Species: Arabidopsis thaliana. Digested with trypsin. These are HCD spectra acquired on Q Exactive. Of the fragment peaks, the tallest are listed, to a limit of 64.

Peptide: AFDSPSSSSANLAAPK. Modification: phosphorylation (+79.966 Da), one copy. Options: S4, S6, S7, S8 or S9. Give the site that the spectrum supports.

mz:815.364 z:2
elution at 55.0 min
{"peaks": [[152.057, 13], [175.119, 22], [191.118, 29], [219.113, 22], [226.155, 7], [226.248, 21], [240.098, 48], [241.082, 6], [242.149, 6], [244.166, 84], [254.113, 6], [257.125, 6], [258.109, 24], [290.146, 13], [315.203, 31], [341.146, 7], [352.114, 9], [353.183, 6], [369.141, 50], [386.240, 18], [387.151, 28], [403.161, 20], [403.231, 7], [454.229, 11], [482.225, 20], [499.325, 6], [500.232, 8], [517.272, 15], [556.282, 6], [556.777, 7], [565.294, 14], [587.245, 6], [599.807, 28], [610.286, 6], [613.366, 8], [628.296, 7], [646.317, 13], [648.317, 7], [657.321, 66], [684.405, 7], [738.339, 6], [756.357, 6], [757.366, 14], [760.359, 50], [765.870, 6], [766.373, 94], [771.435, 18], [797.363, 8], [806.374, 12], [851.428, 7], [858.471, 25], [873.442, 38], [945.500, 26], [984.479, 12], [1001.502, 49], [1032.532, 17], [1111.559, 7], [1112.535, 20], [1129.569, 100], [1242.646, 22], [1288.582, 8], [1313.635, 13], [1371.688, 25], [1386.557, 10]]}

y12²⁺ at 565.294 and y11 at 1032.532 can be explained by S4 but not by S6. Agreement with y12²⁺ at 565.294, y10 at 945.500 and y11 at 1032.532 is found for S4 but not for S7. There is a fit between y9 at 858.471, y10 at 945.500 and y11 at 1032.532 and S4, and none between y9 at 858.471, y10 at 945.500 and y11 at 1032.532 and S8. The modification is placed on S4, which gives AFDS[Phospho]PSSSSANLAAPK.

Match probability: 99%
Interpreted peaks: 244.166 (y2) | 315.203 (y3) | 386.240 (y4) | 499.325 (y5) | 613.366 (y6) | 684.405 (y7) | 771.435 (y8) | 858.471 (y9) | 945.500 (y10) | 1032.532 (y11) | 565.294 (y12²⁺) | 219.113 (b2) | 1386.557 (b14) | 226.155 (y2-H2O) | 556.777 (y12-NH3²⁺) | 599.807 (y13-H3PO4²⁺) | 1313.635 (y14-H3PO4) | 657.321 (y14-H3PO4²⁺) | 403.161 (b4-H3PO4) | 587.245 (b6-H3PO4) | 1288.582 (b14-H3PO4) | 191.118 (a2) | 766.373 (precursor-H3PO4²⁺)